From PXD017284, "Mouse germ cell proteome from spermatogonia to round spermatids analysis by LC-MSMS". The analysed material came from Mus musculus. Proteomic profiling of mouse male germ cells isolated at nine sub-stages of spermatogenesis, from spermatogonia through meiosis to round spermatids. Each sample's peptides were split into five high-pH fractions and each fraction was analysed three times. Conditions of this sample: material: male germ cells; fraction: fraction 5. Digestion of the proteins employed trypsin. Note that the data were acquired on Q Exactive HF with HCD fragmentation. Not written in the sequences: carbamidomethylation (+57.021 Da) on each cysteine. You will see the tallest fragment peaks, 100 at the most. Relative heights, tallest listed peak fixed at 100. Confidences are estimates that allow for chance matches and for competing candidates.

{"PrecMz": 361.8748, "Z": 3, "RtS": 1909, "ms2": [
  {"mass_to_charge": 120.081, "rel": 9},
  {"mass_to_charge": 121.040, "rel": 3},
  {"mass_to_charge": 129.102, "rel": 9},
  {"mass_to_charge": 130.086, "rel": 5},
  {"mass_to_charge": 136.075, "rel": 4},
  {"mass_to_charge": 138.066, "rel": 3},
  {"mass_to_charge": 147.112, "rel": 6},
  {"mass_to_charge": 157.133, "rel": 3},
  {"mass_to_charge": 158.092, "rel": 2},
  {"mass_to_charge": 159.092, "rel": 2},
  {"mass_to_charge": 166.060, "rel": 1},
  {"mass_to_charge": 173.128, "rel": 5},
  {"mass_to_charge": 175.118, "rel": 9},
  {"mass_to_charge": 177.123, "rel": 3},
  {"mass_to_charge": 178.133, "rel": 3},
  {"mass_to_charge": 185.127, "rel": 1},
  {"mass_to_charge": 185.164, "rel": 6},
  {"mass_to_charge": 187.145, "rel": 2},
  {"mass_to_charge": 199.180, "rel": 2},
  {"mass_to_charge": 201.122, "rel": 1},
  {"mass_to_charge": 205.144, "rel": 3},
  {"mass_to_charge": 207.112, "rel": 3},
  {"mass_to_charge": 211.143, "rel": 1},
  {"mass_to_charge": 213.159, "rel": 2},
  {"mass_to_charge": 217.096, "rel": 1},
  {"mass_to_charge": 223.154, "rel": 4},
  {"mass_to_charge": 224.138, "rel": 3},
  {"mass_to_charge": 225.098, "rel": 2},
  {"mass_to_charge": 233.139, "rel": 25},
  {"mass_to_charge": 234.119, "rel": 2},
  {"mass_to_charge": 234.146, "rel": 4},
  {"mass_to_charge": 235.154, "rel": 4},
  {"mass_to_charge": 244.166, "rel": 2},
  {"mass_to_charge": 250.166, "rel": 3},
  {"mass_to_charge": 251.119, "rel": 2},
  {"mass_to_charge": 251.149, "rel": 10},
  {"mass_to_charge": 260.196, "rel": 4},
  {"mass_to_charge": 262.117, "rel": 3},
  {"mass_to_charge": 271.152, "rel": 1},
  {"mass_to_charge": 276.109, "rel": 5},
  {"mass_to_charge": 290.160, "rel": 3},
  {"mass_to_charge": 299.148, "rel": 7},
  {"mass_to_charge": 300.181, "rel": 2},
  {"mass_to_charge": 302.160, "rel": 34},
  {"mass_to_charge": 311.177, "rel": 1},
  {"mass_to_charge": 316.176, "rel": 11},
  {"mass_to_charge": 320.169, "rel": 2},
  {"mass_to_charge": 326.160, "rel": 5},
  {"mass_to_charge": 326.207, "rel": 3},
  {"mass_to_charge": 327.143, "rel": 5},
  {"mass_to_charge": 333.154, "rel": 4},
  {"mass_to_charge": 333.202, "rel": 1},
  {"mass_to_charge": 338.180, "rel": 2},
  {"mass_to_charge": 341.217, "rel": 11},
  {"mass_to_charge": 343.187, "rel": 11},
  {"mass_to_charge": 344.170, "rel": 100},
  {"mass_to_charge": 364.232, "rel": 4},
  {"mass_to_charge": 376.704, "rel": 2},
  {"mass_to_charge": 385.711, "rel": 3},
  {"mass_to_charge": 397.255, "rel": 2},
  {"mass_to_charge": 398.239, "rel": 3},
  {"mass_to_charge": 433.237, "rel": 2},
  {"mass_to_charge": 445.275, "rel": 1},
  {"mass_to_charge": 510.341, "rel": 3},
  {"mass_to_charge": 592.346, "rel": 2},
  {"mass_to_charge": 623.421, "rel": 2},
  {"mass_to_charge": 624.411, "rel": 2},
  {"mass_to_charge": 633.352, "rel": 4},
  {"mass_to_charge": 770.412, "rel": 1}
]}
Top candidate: LSLHSIAQSK [probable, 90%]
Precursor mass error: -5.4 ppm
Intensity explained: 11%
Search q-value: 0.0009
From protein: Guanine nucleotide exchange factor VAV2 (Vav2, Q60992)
Residues: 115-124
Order not fixed by the main ion series: L1-S2, S5-I6, A7-Q8
Fragment assignments: y1+ (147.112) | y2+ (234.146) | y4+ (433.237) | y6+ (633.352) | y7+ (770.412) | y7++ (385.711) | b2+ (201.122) | y1-H2O+ (129.102) | y1-NH3+ (130.086) | y7-H2O++ (376.704) | a2+ (173.128)